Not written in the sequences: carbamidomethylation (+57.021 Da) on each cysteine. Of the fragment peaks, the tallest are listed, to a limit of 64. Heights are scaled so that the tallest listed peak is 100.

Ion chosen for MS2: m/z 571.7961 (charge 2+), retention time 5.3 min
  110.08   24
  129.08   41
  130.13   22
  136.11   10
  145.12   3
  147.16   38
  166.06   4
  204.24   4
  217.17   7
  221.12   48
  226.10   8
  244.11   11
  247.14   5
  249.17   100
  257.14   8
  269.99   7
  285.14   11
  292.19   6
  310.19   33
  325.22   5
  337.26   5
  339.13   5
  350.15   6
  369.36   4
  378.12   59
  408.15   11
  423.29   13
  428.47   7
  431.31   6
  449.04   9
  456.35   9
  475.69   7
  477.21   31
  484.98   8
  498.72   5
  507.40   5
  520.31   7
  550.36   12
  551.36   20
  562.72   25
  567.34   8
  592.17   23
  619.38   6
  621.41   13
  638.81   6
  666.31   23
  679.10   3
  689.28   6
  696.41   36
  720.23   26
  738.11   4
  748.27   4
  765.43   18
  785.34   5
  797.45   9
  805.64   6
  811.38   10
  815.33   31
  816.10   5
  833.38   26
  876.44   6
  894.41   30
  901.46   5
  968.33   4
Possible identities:
1. [-17.0265]-QHEVDKLYK, probability 0.99
Mods: cyclisation to pyroglutamate on the N-terminus; Molecular formula: C52H79N13O16; Error: +0.8 ppm; Intensity explained: 66%; Measured neutral mass: 1141.578 Da; Residues the ladder does not order: Q1-H2
Fragment matches:
249.17	b2
378.12	b3
221.12	a2
129.08	y1-H2O
147.16	y1
310.19	y2
477.21	b4
815.33	b7-H2O
894.41	y7
720.23	b6
833.38	b7
562.72	precursor-H2O(2+)
110.08	immonium H
592.17	b5
666.31	y5
551.36	y4
765.43	y6
423.29	y3
136.11	immonium Y
876.44	y7-H2O
292.19	y2-H2O
350.15	a3

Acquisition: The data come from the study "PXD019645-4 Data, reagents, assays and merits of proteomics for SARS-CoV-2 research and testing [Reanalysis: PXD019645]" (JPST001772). Spectral libraries for DIA and PRM assays of viral proteins were also generated. Protease used: trypsin. Instrument: Orbitrap Fusion Lumos. Fragment masses are of low resolution, good to about 0.5 m/z.